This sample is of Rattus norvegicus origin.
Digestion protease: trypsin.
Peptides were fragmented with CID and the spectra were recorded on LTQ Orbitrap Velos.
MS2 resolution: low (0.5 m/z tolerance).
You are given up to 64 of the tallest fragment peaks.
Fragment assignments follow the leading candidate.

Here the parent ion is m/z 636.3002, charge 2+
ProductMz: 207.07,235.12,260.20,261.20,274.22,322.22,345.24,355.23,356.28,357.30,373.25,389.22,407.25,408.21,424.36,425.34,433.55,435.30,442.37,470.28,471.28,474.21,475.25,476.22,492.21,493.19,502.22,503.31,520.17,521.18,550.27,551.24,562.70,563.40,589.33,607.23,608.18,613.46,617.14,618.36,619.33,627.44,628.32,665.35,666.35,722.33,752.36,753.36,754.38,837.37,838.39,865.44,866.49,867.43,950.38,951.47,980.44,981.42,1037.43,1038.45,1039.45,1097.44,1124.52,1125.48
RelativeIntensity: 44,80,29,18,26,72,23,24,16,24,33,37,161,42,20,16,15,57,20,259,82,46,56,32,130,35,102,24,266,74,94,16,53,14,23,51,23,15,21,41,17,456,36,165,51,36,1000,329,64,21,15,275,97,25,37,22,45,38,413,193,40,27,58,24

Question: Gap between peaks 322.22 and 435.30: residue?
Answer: Peak-to-peak difference 113.08; matches leucine or isoleucine (L/I), residue mass 113.08.

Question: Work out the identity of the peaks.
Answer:
y2: 322.22
y3: 435.30
y4: 550.27
y5: 665.35
y6: 752.36
y7: 865.44
y8: 980.44
y9: 1037.43
y10: 1124.52
b2: 235.12
b4: 407.25
b5: 520.17
b6: 607.23
b7: 722.33
b8: 837.37
b9: 950.38
b10: 1097.44
b3-H2O: 274.22
b4-H2O: 389.22
b5-H2O: 502.22
b6-H2O: 589.33
a2: 207.07
a5: 492.21
prec-H2O^2+: 627.44
b4 iso1: 408.21
b5-H2O iso1: 503.31
b5 iso1: 521.18
y4 iso1: 551.24
b6 iso1: 608.18
y5 iso1: 666.35
y6 iso1: 753.36
y7 iso1: 866.49
b9 iso1: 951.47
y9 iso1: 1038.45
y10 iso1: 1125.48

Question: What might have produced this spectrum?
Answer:
- FSGDISDDLFR (very strong, 99%)

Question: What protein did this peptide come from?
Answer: Cholesterol side-chain cleavage enzyme, mitochondrial (Cyp11a1, P14137), residues 192 to 202.